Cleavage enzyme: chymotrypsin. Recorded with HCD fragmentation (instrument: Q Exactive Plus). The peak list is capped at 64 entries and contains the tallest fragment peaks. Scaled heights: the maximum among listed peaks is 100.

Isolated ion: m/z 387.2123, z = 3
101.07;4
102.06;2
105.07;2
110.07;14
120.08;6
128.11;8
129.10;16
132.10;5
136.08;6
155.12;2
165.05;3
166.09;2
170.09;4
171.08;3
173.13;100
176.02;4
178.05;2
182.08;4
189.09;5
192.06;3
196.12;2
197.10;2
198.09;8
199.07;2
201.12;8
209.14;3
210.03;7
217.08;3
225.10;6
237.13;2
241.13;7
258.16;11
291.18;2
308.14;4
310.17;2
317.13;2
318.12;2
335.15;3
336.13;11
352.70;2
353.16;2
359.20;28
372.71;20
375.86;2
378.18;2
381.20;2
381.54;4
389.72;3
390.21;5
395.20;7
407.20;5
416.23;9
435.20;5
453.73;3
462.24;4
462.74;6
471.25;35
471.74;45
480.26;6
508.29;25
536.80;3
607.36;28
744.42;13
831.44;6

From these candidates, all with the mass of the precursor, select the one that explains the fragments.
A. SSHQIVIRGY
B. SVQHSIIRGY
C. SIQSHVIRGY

C
Match counts for b and y ions: 5 for A, 4 for B and 11 for C.

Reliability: very strong
Assigned peaks: y1 at 182.08 | y3 at 395.20 | y4 at 508.29 | y5 at 607.36 | y6 at 744.42 | y6 2+ at 372.71 | y7 at 831.44 | y7 2+ at 416.23 | y8 2+ at 480.26 | y9 2+ at 536.80 | b2 at 201.12 | y3-NH3 at 378.18 | y8-H2O 2+ at 471.25 | y8-NH3 2+ at 471.74 | a2 at 173.13 | prec-H2O 3+ at 381.20 | prec-NH3 3+ at 381.54 | internal-SH-CO at 197.10 | internal-HV-CO at 209.14 | internal-SH at 225.10 | internal-HV at 237.13 | internal-QSH-H2O at 335.15 | internal-QSH at 353.16 | imm Q at 101.07 | imm H at 110.07 | imm Y at 136.08